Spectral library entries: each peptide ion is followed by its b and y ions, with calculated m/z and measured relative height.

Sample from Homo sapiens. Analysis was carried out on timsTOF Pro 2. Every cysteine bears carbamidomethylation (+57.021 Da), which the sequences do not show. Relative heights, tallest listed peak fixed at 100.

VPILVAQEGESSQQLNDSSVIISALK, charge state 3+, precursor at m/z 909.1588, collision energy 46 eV
310.21[43] (b3),
418.27[58] (y4),
423.30[60] (b4),
522.36[57] (b5),
531.35[88] (y5),
593.40[51] (b6),
630.36[100] (y12^2),
644.43[39] (y6),
721.46[66] (b7),
743.50[73] (y7),
830.53[23] (y8),
850.50[72] (b8),
909.98[87] (y17^2),
917.57[55] (y9),
938.49[89] (y18^2),
1032.59[40] (y10),
1036.57[35] (b10),
1123.60[21] (b11),
1146.64[64] (y11),
1210.63[38] (b12),
1259.72[33] (y12),
1466.75[30] (b14)

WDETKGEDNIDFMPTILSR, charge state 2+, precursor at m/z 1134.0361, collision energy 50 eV
302.11[55] (b2),
375.24[49] (y3),
431.16[77] (b3),
488.32[72] (y4),
532.20[40] (b4),
589.37[52] (y5),
660.30[62] (b5),
686.42[75] (y6),
717.32[53] (b6),
817.46[35] (y7),
846.36[29] (b7),
961.39[36] (b8),
964.53[100] (y8),
1075.43[36] (b9),
1079.56[54] (y9),
1188.52[31] (b10),
1303.54[23] (b11),
1306.68[26] (y11),
1421.71[34] (y12)

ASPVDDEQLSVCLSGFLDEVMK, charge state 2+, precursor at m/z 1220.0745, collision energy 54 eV
842.35[74] (b8),
955.44[96] (b9),
1042.47[49] (b10),
1397.68[11] (y12),
1484.71[100] (y13)

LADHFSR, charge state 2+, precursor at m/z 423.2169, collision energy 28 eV
409.22[81] (y3),
437.21[42] (b4),
546.28[96] (y4),
661.31[100] (y5),
732.34[57] (y6)

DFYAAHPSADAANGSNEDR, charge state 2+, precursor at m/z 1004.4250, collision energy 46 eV
568.24[69] (b5),
677.28[75] (y6),
705.30[45] (b6),
791.33[93] (y7),
802.35[100] (b7),
862.36[51] (y8),
933.40[51] (y9),
1146.49[55] (b11),
1303.55[13] (y13)

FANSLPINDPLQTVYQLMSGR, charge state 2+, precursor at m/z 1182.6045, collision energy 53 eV
319.17[68] (y3),
420.19[24] (b4),
450.21[100] (y4),
533.27[37] (b5),
563.30[49] (y5),
630.32[53] (b6),
691.36[13] (y6),
743.41[57] (b7),
854.42[52] (y7),
953.49[52] (y8),
1054.54[70] (y9),
1182.59[55] (y10),
1182.62[89] (b11)

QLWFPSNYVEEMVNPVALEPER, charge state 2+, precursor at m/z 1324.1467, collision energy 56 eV
401.21[38] (y3),
428.23[100] (b3),
530.26[83] (y4),
575.30[54] (b4),
643.34[55] (y5),
714.38[34] (y6),
813.45[49] (y7),
910.50[55] (y8),
1024.54[53] (y9),
1036.49[31] (b8),
1123.61[56] (y10),
1135.56[39] (b9),
1254.65[36] (y11),
1264.60[39] (b10),
1611.80[34] (y14)

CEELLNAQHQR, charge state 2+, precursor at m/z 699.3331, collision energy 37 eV
419.12[100] (b3),
568.30[40] (y4),
639.33[56] (y5),
753.38[33] (y6),
866.46[47] (y7),
979.54[93] (y8)

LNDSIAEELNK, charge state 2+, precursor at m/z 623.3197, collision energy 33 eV
228.13[86] (b2),
343.16[93] (b3),
430.19[83] (b4),
543.28[99] (b5),
614.31[75] (b6),
632.32[100] (y5),
703.36[98] (y6),
816.45[71] (y7),
872.40[86] (b8),
903.48[71] (y8),
1018.51[63] (y9),
1132.55[75] (y10)

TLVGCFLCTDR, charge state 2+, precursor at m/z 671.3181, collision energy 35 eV
215.14[100] (b2),
290.15[67] (y2),
314.21[56] (b3),
391.19[33] (y3),
531.26[43] (b5),
551.22[71] (y4),
664.31[93] (y5),
678.33[27] (b6),
811.38[54] (y6),
951.44[45] (b8),
971.41[48] (y7),
1028.43[59] (y8),
1127.50[39] (y9)

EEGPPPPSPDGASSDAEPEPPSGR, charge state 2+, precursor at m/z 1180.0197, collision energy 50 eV
510.22[48] (b5),
513.28[100] (y5),
739.37[90] (y7),
791.36[42] (b8),
868.42[57] (y8),
1054.48[26] (y10)

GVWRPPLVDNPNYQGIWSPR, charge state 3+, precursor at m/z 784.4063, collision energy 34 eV
272.17[58] (y2),
359.20[33] (y3),
499.28[50] (b4),
510.78[61] (b9^2),
545.28[50] (y4),
567.81[70] (b10^2),
596.33[45] (b5),
609.31[60] (y10^2),
658.37[51] (y5),
673.35[50] (b12^2),
715.39[100] (y6),
773.38[48] (y13^2),
806.47[42] (b7),
843.45[29] (y7),
847.43[73] (b15^2),
905.54[41] (b8),
1006.51[41] (y8),
1020.56[25] (b9),
1120.55[45] (y9),
1134.61[34] (b10),
1231.66[32] (b11),
1508.76[37] (b13)

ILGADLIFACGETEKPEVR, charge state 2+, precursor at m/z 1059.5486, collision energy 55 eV
274.19[88] (y2),
470.26[42] (b5),
500.28[77] (y4),
583.34[82] (b6),
696.43[73] (b7),
757.42[100] (y6),
843.50[60] (b8),
987.51[54] (y8),
1044.53[46] (y9),
1204.56[96] (y10),
1275.60[71] (y11),
1422.67[37] (y12),
1535.75[38] (y13)